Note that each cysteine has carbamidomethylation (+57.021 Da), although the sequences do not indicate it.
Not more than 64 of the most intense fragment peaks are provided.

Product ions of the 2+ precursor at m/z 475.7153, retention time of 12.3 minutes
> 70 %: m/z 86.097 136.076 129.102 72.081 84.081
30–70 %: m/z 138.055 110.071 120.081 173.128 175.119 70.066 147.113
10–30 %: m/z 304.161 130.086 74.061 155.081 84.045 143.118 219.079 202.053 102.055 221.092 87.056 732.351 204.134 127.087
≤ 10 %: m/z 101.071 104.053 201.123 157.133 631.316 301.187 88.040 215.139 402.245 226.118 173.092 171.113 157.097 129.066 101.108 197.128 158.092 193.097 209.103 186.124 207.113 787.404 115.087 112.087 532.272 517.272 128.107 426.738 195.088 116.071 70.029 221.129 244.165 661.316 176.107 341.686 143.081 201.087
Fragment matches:
y1 +R 175.119
y2 +E 304.161
y4 +ID 532.272
y5 +E 661.316
y6 +A 732.351
b2 +AM[Oxidation] 219.079
y1-NH3 158.092
b2-CH4SO 155.081
b3-CH4SO 226.118
imm(E-H2O) 84.045
imm(L/I) 86.097
imm(D) 88.040
imm(E) 102.055
imm(M) 104.053
imm(R-NH3) 112.087
Possible identities:
#1 AM[Oxidation]AEIDER (high, 99%)
Mods: oxidation on M2
Monoisotopic mass: 949.4175 Da
Precursor mass error: -1.5 ppm
Explained intensity: 23%
Backbone bonds with an ion: 5 of 7
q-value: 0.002

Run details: The peptides result from digestion with trypsin. Fragmentation: HCD; instrument: Q Exactive.